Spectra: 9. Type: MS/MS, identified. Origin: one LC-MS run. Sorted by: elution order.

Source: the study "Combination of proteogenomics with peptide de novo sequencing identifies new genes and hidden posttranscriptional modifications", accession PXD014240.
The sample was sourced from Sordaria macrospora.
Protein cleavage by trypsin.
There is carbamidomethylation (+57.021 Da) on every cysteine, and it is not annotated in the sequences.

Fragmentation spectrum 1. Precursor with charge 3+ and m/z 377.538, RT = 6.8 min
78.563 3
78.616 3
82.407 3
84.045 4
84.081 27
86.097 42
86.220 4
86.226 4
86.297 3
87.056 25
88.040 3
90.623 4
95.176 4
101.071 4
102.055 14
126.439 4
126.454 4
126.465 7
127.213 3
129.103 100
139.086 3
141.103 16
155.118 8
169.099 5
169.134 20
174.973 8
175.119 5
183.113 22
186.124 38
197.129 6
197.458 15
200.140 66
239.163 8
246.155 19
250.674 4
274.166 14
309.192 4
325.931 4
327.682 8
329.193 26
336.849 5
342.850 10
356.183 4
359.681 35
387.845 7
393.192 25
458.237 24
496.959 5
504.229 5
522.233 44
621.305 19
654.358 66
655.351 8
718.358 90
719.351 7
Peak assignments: y1 = 175.119 | y2 = 246.155 | y3 = 393.192 | y4 = 522.233 | y5 = 621.305 | y6 = 718.358 | y6++ = 359.681 | y3-CH4SO = 329.193 | y4-CH4SO = 458.237 | y4-H2O = 504.229 | y6-CH4SO = 654.358 | y6-CH4SO++ = 327.682 | a1 = 87.056 | a2 = 200.140 | internal PV-CO = 169.134 | internal GK = 186.124 | internal PV = 197.129 | immonium E-H2O = 84.045 | immonium K-NH3 = 84.081 | immonium L/I = 86.097 | immonium E = 102.055
Potential peptides: {"NLGKPVEM[Oxidation]AR": "almost certain"}
Bonds covered: 6 of 9 | Protein's organism: Sordaria macrospora | Precursor neutral mass: 1129.592 Da

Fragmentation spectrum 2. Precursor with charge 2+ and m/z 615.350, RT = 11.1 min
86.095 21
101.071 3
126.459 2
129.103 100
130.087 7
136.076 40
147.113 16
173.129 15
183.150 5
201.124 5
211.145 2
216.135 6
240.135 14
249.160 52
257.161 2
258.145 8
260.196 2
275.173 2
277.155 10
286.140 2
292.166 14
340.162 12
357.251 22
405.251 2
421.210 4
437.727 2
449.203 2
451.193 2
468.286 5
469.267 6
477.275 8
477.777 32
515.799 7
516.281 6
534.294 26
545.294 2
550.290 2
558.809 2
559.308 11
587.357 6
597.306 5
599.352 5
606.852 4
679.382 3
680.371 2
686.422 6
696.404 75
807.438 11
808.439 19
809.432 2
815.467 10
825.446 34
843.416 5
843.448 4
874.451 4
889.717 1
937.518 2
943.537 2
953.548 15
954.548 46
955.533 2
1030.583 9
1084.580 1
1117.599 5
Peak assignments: y1 = 147.113 | y2 = 260.196 | y3 = 357.251 | y5 = 599.352 | y6 = 696.404 | y7 = 825.446 | y8 = 953.548 | y8++ = 477.275 | y9++ = 558.809 | b2 = 277.155 | b3 = 405.251 | b4 = 534.294 | y1-H2O = 129.103 | y1-NH3 = 130.087 | y4-NH3 = 468.286 | y6-NH3 = 679.382 | y7-H2O = 807.438 | y9-NH3++ = 550.290 | b4-H2O = 516.281 | a2 = 249.160 | internal PI-CO = 183.150 | internal PI = 211.145 | internal KE-H2O = 240.135 | internal KE = 258.145 | internal YK = 292.166 | internal PNQ = 340.162 | internal YKE = 421.210 | immonium L/I = 86.095 | immonium Q = 101.071 | immonium Y = 136.076
Potential peptides: {"LYKEPNQPIK": "almost certain"}
Bonds covered: 8 of 9 | Protein's organism: Sordaria macrospora | Precursor neutral mass: 1228.685 Da

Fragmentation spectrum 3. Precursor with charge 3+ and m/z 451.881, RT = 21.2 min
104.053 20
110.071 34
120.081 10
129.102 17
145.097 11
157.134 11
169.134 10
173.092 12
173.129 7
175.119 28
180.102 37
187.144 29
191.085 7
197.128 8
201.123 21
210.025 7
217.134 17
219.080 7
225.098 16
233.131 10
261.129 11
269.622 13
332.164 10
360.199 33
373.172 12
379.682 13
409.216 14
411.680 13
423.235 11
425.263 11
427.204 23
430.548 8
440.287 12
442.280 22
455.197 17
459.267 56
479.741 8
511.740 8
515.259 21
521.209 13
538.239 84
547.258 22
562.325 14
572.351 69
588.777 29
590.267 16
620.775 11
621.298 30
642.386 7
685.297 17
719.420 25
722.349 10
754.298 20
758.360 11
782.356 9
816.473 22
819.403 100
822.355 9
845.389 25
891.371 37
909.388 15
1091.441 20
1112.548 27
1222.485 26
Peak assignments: y1 = 175.119 | y3 = 423.235 | y5 = 685.297 | y6 = 822.355 | y6++ = 411.680 | y7 = 909.388 | y7++ = 455.197 | y8++ = 511.740 | y9++ = 547.258 | y10++ = 620.775 | b2 = 261.129 | b3 = 332.164 | b10++ = 590.267 | y5-CH4SO = 621.298 | y6-CH4SO = 758.360 | y6-CH4SO++ = 379.682 | y7-CH4SO = 845.389 | y7-H2O = 891.371 | y8-CH4SO++ = 479.741 | y9-CH4SO++ = 515.259 | y10-CH4SO++ = 588.777 | b2-CH4SO = 197.128 | a2 = 233.131 | parent-CH4SO+++ = 430.548 | internal ALSH = 409.216 | immonium M = 104.053 | immonium H = 110.071 | immonium F = 120.081
Potential peptides: {"IM[Oxidation]ALSHM[Oxidation]DTFR": "almost certain"}
Bonds covered: 8 of 10 | Protein's organism: Sordaria macrospora | Precursor neutral mass: 1352.621 Da
Apparently also in the isolation window: HSANQPFLVGQR (3+, m/z 451.90): b2 = 225.098 | y3 = 360.199 | y4 = 459.267 | b5 = 538.239 | y5 = 572.351 | y6 = 719.420 | b7 = 782.356 | y7 = 816.473

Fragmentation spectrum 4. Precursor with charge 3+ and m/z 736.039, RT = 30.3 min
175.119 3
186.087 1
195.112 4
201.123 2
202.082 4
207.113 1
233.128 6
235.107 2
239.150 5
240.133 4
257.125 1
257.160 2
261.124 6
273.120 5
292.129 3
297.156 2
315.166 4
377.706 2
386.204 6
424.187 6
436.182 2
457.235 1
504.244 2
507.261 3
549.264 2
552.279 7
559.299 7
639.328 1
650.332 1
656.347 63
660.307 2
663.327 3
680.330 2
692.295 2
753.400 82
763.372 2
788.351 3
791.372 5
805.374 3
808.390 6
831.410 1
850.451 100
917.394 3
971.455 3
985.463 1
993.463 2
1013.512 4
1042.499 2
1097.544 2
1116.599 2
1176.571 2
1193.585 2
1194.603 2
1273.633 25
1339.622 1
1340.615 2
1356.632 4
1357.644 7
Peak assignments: y1 = 175.119 | y6 = 559.299 | y7 = 656.347 | y8 = 753.400 | y9 = 850.451 | y10 = 1013.512 | y10++ = 507.261 | y11 = 1176.571 | y12 = 1273.633 | b2 = 201.123 | b3 = 315.166 | b4 = 386.204 | b5 = 549.264 | b7 = 805.374 | b10 = 1193.585 | y2-NH3 = 257.160 | y7-NH3 = 639.328 | b3-H2O = 297.156 | b7-NH3 = 788.351 | b11-NH3 = 1339.622 | internal NA = 186.087 | internal PP = 195.112 | internal SN = 202.082 | internal AY-CO = 207.113 | internal PY-CO = 233.128 | internal AY = 235.107 | internal QQ = 257.125 | internal PY = 261.124 | internal SNA = 273.120 | internal YQ = 292.129 | internal PYY = 424.187 | internal SNAY = 436.182 | internal KPYY = 552.279 | b11-NH3 13C = 1340.615
Potential peptides: {"ISNAYQQKPYYPPPGGGNVR": "almost certain"}
Bonds covered: 13 of 19 | Protein's organism: Sordaria macrospora | Precursor neutral mass: 2205.095 Da

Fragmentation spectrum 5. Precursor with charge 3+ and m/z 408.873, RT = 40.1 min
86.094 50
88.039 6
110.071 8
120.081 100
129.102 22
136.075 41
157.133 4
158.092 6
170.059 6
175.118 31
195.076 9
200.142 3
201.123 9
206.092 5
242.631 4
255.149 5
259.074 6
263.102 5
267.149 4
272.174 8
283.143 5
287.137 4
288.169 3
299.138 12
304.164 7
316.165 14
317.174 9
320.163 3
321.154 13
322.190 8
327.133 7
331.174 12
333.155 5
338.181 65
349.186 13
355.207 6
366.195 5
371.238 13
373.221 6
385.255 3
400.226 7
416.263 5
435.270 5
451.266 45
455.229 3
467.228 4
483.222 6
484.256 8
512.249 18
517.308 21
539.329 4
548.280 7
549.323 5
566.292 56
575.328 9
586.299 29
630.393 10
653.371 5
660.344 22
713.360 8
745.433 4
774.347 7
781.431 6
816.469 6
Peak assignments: y1 = 175.118 | y2 = 338.181 | y3 = 451.266 | y4 = 566.292 | y5 = 713.360 | b3 = 349.186 | b4 = 512.249 | b6 = 774.347 | y1-NH3 = 158.092 | y2-NH3 = 321.154 | y4-H2O = 548.280 | b3-H2O = 331.174 | a4 = 484.256 | internal FD = 263.102 | internal YY-CO = 299.138 | internal YY = 327.133 | internal KYY = 455.229 | immonium L/I = 86.094 | immonium D = 88.039 | immonium F = 120.081 | immonium Y = 136.075
Potential peptides: {"GKYYFDIYR": "almost certain"}
Bonds covered: 6 of 8 | Protein's organism: Sordaria macrospora | Precursor neutral mass: 1223.597 Da

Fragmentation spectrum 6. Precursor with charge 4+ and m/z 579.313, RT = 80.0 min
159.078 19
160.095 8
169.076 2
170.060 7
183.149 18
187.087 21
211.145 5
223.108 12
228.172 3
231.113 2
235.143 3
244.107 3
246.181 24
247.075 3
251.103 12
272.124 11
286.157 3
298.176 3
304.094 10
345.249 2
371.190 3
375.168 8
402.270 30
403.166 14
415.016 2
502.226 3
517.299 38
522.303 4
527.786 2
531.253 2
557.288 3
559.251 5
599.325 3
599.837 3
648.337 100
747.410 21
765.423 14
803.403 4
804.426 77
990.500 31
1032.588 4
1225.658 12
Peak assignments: y2 = 246.181 | y3 = 345.249 | y4 = 402.270 | y5 = 517.299 | y6 = 648.337 | y7 = 747.410 | y8 = 804.426 | y9 = 990.500 | b5 = 522.303 | b7 = 765.423 | b11 = 1225.658 | y2-H2O = 228.172 | internal PI-CO = 183.149 | internal PI = 211.145 | internal SY-CO = 223.108 | internal WG = 244.107 | internal MD = 247.075 | internal SY = 251.103 | internal DGV = 272.124 | internal VW = 286.157 | internal PIS = 298.176 | internal MDG = 304.094 | internal DGVV = 371.190 | internal GVMD = 403.166
Potential peptides: {"IGITHKDPISYVWGVMDGVVK": "almost certain"}
Bonds covered: 11 of 20 | Protein's organism: Sordaria macrospora | Precursor neutral mass: 2313.223 Da

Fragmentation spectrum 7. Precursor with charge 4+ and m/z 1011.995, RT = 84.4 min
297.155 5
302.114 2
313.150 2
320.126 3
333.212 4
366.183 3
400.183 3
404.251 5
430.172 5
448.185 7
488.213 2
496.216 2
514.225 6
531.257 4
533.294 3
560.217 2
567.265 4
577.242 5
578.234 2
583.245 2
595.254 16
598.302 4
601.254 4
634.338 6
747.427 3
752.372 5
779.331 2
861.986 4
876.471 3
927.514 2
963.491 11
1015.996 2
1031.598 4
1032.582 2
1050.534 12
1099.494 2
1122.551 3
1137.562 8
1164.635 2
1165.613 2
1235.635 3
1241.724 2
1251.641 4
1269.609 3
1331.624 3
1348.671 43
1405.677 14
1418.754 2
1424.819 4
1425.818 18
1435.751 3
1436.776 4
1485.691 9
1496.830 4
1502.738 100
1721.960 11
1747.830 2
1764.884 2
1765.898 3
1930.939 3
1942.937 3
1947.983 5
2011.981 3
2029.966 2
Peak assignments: y3 = 333.212 | y4 = 404.251 | y5 = 533.294 | y6 = 634.338 | y7 = 747.427 | y8 = 876.471 | y9 = 963.491 | y10 = 1050.534 | y11 = 1137.562 | y13 = 1348.671 | y14 = 1405.677 | y15 = 1502.738 | b3 = 320.126 | b4 = 448.185 | b5 = 595.254 | b7 = 779.331 | b17 = 1942.937 | b18 = 2029.966 | y13-NH3 = 1331.624 | y15-NH3 = 1485.691 | b3-H2O = 302.114 | b4-H2O = 430.172 | b5-CH4SO = 531.257 | b5-H2O = 577.242 | b5-NH3 = 578.234 | b16-CH4SO = 1765.898 | b18-H2O = 2011.981 | b33-H2O++ = 1747.830 | internal SPQ = 313.150 | internal SPSQ = 400.183 | internal PQFD = 488.213 | internal PSQSN = 514.225
Potential peptides: {"AM[Oxidation]TQFPSPQFDLSLHLLSPSQSNPGPNSSSELTEAVSK": "highly likely"}
Bonds covered: 18 of 37 | Protein's organism: Sordaria macrospora | Precursor neutral mass: 4043.951 Da

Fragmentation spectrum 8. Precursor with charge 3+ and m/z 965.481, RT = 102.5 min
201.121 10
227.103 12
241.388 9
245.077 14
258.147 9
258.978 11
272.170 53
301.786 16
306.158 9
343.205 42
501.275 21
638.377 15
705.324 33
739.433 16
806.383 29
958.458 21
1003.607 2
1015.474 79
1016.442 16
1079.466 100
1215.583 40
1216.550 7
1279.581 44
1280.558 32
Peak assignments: y2 = 272.170 | y3 = 343.205 | y5 = 501.275 | y7 = 705.324 | y8 = 806.383 | y11 = 1079.466 | y13 = 1279.581 | b3 = 258.147 | y10-CH4SO = 958.458 | y11-CH4SO = 1015.474 | y13-CH4SO = 1215.583 | b8-H2O = 739.433 | internal SI = 201.121 | internal DE = 245.077
Potential peptides: {"VASIATTLLEMGADEISLGDTTGM[Oxidation]GTAPR": "highly likely"}
Bonds covered: 8 of 28 | Protein's organism: Sordaria macrospora | Precursor neutral mass: 2893.421 Da

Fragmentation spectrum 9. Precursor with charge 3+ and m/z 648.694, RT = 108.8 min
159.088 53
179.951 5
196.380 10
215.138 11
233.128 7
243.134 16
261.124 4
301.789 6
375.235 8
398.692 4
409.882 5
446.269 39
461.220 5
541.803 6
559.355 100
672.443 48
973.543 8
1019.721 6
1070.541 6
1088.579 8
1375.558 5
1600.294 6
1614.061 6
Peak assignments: y3 = 375.235 | y4 = 446.269 | y5 = 559.355 | y6 = 672.443 | b2 = 243.134 | a2 = 215.138 | internal PY-CO = 233.128 | internal PY = 261.124
Potential peptides: {"ELIQPYLDNWLLASLR": "highly likely"}
Bonds covered: 5 of 15 | Protein's organism: Sordaria macrospora | Precursor neutral mass: 1943.060 Da